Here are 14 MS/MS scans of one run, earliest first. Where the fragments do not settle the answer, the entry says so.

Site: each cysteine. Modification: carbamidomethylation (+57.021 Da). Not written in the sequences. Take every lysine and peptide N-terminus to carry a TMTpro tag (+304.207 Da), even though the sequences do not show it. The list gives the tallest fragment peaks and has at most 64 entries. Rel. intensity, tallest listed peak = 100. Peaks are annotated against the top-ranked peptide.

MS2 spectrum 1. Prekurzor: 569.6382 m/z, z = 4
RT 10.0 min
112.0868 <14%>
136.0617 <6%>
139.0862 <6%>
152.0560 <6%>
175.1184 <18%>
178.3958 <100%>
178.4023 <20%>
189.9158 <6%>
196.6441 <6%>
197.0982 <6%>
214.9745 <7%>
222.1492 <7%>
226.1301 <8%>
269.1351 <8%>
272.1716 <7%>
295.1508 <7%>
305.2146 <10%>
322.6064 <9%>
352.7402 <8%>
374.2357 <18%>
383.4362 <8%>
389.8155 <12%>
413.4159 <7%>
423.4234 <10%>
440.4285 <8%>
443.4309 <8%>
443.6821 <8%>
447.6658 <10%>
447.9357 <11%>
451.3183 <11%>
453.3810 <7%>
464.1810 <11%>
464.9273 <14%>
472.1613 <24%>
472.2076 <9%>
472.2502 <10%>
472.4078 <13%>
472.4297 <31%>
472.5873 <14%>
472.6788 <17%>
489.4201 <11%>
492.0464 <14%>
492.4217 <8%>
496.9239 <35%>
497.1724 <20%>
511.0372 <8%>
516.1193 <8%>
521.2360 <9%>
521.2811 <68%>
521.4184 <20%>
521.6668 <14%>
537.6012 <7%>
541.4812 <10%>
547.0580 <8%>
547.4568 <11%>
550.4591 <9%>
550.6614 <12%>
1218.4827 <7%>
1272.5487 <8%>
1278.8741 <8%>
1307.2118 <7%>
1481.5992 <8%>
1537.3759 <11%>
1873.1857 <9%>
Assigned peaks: -
Possible sequences: no confident match

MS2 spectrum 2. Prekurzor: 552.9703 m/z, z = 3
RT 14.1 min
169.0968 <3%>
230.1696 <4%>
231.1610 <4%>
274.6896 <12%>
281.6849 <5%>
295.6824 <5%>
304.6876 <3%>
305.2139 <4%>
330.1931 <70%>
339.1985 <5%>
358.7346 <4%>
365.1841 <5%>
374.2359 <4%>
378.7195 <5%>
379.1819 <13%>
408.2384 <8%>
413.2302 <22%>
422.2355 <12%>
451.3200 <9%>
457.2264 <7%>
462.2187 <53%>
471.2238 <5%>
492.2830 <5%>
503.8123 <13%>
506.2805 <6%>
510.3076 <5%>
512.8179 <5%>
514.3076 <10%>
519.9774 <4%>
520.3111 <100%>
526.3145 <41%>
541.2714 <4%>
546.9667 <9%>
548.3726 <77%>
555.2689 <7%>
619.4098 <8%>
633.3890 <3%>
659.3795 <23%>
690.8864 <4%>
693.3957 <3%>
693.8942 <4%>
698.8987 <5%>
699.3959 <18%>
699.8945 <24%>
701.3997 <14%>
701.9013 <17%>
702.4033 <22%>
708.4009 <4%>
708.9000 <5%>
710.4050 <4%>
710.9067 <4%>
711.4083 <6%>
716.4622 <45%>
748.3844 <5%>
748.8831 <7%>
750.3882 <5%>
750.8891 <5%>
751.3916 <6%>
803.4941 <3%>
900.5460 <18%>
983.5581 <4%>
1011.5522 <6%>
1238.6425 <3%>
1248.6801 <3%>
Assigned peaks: -
Possible sequences: unknown

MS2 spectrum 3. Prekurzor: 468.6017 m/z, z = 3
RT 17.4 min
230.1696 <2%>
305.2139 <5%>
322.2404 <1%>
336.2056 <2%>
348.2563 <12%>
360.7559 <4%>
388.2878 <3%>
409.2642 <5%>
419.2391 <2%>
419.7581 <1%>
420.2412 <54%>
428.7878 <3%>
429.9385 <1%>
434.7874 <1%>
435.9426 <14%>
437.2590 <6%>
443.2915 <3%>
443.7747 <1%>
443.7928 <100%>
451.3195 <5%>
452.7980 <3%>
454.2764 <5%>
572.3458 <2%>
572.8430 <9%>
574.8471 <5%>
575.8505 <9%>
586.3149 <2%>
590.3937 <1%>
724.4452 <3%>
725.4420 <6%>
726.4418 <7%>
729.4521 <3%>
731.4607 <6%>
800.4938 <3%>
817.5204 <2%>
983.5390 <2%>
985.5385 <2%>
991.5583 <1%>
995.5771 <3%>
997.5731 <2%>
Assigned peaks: -
Possible sequences: no confident match

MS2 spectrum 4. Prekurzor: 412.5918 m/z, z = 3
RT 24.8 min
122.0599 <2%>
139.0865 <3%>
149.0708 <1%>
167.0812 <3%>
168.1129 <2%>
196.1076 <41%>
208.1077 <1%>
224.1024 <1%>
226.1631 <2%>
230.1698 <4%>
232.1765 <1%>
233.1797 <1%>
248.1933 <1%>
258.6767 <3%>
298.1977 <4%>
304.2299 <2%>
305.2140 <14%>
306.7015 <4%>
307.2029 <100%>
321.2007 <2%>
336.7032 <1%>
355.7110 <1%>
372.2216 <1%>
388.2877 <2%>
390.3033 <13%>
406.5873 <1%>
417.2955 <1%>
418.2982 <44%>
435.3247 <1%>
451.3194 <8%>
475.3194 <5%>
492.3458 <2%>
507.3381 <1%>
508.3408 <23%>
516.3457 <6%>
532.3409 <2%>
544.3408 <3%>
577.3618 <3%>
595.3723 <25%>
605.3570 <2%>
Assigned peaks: -
Possible sequences: unidentified

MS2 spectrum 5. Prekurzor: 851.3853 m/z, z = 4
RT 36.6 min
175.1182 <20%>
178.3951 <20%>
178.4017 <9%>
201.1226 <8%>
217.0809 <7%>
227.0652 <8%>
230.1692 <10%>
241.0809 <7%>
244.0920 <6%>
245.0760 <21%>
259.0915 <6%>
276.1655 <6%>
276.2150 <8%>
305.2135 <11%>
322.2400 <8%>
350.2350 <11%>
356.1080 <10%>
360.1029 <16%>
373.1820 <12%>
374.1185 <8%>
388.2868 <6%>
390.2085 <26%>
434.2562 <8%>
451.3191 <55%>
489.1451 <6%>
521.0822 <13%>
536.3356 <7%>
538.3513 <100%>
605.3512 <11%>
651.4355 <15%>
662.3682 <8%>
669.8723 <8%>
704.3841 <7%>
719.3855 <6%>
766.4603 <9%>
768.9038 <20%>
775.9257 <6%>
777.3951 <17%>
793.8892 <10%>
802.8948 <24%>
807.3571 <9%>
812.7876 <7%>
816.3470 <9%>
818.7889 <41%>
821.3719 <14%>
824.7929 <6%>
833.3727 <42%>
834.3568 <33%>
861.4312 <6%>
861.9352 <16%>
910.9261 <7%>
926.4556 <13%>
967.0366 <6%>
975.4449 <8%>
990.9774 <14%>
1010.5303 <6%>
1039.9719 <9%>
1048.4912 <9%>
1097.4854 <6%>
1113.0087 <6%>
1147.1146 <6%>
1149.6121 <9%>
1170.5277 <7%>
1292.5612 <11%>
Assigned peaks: -
Possible sequences: unidentified

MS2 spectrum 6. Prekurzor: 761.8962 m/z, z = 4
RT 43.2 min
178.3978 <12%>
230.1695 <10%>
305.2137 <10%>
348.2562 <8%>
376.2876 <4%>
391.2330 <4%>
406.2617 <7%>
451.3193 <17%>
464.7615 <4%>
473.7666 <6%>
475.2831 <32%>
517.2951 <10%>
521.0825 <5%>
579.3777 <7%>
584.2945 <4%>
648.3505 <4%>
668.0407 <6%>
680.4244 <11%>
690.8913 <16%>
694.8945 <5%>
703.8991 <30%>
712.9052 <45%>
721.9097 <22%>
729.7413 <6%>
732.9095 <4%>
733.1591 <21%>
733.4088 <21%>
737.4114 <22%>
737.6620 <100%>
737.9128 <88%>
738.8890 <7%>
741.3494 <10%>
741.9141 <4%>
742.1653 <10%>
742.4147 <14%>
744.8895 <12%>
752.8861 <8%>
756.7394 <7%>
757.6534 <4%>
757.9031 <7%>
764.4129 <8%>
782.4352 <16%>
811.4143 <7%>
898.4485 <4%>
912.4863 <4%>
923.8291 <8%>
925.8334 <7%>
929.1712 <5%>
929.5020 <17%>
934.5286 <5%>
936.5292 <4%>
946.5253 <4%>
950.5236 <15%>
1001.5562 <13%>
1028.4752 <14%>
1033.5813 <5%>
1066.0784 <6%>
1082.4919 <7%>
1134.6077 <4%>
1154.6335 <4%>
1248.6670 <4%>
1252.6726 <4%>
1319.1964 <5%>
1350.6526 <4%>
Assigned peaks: -
Possible sequences: unassigned

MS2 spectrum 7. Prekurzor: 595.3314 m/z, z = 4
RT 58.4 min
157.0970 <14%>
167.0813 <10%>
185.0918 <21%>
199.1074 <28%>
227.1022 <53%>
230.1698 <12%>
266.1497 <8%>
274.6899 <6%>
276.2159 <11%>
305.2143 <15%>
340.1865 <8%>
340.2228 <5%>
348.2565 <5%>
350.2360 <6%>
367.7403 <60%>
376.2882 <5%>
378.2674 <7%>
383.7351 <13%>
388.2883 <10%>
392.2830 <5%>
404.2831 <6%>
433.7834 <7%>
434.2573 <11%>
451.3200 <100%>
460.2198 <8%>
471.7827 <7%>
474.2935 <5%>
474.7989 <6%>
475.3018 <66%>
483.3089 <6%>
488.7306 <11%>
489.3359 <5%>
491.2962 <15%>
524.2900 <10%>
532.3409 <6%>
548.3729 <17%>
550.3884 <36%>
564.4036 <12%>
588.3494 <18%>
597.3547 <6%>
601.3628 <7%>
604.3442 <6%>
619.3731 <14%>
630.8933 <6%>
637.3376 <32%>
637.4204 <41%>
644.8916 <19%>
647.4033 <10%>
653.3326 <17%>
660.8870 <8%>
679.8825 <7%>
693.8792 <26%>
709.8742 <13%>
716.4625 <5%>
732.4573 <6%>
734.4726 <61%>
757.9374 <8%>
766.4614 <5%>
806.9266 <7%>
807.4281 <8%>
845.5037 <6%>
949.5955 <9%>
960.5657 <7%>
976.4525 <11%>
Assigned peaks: -
Possible sequences: unassigned

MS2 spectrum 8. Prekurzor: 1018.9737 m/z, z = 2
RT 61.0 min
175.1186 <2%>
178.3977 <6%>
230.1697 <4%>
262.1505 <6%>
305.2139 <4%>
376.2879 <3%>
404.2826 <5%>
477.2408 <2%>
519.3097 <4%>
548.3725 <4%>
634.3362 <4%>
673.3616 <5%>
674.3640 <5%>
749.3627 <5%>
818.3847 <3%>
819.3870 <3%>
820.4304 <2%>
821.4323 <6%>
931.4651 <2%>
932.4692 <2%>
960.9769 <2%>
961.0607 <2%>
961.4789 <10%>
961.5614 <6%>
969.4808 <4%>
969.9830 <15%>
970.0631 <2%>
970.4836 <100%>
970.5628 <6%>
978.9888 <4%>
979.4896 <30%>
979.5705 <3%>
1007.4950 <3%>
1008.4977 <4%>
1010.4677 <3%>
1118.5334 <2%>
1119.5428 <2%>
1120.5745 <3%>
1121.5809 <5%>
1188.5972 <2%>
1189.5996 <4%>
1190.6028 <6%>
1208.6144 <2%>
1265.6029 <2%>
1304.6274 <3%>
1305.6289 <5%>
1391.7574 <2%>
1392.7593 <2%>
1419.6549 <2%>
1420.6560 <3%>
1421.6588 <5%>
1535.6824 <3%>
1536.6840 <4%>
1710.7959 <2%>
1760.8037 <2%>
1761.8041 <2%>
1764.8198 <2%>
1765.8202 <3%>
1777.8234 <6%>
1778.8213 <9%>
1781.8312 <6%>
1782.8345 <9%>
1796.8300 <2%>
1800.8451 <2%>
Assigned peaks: -
Possible sequences: unassigned

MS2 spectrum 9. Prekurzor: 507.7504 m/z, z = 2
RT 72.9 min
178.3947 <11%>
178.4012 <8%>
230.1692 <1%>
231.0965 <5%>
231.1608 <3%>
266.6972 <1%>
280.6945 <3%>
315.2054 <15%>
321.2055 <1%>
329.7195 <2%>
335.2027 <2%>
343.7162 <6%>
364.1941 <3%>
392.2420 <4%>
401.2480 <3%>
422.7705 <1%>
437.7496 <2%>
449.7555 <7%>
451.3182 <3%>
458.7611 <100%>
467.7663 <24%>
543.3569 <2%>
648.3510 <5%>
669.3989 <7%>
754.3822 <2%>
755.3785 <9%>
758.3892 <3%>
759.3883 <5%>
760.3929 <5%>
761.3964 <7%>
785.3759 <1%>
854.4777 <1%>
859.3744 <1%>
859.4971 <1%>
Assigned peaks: -
Possible sequences: no peptide assigned

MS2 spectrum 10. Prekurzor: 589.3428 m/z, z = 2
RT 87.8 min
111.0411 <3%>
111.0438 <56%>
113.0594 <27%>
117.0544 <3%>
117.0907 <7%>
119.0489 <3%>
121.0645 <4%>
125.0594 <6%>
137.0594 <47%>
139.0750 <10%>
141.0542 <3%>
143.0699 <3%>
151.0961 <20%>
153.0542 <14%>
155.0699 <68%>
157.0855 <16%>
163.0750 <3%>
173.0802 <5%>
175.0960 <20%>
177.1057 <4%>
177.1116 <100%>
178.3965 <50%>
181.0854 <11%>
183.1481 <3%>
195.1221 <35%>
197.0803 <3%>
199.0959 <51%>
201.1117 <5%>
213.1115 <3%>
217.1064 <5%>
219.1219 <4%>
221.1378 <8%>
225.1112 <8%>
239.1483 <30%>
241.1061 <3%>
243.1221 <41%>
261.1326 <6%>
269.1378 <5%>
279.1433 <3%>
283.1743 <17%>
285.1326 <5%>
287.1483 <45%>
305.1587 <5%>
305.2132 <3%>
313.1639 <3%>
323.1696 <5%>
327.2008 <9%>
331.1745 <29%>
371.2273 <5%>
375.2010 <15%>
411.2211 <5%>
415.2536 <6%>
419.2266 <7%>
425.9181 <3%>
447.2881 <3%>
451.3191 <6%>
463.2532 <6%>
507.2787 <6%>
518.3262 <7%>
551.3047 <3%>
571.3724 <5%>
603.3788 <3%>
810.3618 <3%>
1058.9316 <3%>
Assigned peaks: -
Possible sequences: none found

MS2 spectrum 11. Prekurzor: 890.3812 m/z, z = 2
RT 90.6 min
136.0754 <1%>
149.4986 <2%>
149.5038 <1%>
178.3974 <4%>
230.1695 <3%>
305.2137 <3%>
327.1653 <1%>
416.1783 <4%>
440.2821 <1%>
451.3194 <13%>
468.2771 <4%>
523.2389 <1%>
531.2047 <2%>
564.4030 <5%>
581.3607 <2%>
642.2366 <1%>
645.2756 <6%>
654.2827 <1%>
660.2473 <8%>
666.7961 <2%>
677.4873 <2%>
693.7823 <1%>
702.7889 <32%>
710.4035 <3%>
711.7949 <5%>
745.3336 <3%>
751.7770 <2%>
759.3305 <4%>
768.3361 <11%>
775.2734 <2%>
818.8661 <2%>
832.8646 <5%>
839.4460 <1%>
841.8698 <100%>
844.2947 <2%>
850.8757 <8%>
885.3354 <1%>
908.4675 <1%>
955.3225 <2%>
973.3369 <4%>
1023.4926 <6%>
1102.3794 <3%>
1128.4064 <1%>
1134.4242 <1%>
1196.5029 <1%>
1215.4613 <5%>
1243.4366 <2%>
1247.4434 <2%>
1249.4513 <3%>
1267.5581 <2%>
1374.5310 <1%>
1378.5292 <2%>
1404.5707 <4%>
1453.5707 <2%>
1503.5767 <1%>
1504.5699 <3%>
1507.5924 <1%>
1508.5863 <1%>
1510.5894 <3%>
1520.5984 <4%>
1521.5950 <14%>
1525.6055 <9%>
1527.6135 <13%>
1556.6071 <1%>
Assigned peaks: -
Possible sequences: not identified

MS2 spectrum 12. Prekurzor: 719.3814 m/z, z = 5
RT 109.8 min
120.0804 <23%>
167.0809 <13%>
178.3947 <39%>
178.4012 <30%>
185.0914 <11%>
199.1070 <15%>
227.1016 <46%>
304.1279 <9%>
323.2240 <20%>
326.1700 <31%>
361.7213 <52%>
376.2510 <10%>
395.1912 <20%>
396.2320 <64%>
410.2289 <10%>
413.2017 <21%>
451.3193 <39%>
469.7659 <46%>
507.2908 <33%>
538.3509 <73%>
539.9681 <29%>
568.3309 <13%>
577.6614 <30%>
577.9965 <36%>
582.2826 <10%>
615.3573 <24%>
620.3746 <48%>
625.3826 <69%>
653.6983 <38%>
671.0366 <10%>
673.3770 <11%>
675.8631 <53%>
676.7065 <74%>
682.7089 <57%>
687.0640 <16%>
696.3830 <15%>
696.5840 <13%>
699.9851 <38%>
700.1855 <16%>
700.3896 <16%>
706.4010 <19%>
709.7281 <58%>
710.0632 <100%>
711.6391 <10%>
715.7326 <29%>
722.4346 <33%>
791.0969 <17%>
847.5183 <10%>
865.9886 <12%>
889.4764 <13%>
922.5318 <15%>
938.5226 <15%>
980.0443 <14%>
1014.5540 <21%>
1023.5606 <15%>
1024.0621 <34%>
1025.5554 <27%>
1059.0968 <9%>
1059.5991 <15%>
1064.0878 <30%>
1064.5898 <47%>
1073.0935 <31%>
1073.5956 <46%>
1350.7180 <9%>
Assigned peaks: -
Possible sequences: no peptide assigned

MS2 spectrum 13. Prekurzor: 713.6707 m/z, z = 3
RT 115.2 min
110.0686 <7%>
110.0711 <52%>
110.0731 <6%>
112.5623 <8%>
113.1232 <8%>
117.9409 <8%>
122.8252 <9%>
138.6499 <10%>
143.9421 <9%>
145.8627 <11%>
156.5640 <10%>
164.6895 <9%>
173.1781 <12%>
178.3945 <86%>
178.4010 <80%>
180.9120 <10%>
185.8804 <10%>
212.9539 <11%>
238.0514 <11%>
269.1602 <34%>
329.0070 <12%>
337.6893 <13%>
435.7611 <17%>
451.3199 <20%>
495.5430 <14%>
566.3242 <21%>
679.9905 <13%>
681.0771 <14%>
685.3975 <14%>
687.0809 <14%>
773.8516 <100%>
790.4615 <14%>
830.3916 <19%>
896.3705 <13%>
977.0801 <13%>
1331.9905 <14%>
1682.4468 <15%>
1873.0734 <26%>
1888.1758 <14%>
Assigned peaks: -
Possible sequences: unassigned

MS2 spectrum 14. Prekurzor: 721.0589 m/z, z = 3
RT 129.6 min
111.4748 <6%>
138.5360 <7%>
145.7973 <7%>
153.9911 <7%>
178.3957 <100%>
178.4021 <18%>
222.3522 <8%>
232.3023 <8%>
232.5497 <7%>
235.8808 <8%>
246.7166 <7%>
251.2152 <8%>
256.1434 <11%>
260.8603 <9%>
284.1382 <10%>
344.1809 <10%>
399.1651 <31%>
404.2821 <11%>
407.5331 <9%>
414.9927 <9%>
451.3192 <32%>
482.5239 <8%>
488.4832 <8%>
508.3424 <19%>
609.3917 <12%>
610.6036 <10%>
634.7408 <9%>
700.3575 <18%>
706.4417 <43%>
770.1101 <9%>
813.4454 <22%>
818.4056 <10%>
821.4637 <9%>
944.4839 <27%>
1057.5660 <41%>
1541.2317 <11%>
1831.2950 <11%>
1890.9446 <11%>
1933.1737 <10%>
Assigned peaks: -
Possible sequences: no peptide assigned

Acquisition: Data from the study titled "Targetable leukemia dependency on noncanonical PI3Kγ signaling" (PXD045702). Derived from Homo sapiens. Urea lysis, reduction/alkylation, LysC/trypsin digestion, TMTpro-18plex labelling, Fe-NTA phosphopeptide enrichment (mini-phos), StageTip desalting; nanoLC on Accucore C18 column, Orbitrap Fusion Lumos with FAIMSpro, high-resolution MS2. Digestion enzyme: trypsin. Run on Orbitrap Fusion Lumos, fragmented with HCD.